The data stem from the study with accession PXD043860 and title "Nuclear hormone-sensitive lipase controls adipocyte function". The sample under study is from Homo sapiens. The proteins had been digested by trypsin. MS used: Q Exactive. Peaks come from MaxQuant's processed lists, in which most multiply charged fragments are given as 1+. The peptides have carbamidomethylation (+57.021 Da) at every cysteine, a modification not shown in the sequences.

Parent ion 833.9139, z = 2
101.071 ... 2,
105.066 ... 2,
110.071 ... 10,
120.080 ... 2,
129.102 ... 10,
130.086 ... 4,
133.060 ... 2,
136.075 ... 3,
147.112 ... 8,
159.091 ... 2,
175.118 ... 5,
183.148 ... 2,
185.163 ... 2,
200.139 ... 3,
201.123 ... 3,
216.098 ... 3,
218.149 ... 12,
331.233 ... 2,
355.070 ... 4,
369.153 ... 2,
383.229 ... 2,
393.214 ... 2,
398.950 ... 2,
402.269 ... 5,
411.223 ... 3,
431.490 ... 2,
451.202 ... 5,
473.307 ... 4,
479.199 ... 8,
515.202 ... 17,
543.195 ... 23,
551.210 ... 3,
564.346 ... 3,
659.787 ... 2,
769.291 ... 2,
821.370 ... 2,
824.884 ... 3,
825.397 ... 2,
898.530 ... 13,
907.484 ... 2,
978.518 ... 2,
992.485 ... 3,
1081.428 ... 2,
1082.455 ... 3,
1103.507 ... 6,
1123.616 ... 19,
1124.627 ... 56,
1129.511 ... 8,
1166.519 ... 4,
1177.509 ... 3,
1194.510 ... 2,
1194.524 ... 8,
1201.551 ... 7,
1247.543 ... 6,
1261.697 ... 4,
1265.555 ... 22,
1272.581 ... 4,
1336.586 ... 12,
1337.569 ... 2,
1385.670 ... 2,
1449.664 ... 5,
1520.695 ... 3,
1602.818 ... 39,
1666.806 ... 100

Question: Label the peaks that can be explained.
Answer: 110.071 immonium H; 129.102 y1-H2O; 130.086 y1-NH3; 147.112 y1; 200.139 y2-H2O; 201.123 y2-NH3; 216.098 ASG internal; 218.149 y2; 331.233 y3; 402.269 y4; 473.307 y5; 479.199 b5-CH4SO; 515.202 a5; 543.195 b5; 659.787 b14-H2O 2+; 769.291 b7; 825.397 p-NH3 2+; 898.530 y10; 1081.428 b11; 1124.627 y12; 1166.519 a12; 1194.524 b12; 1201.551 b13-CH4SO; 1247.543 b13-H2O; 1261.697 y13; 1265.555 b13; 1336.586 b14; 1385.670 b15-CH4SO; 1449.664 b15; 1520.695 b16; 1666.806 p

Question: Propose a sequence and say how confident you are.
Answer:
  SNM[+15.9949]GHPEPASGLAALAK, probability 99%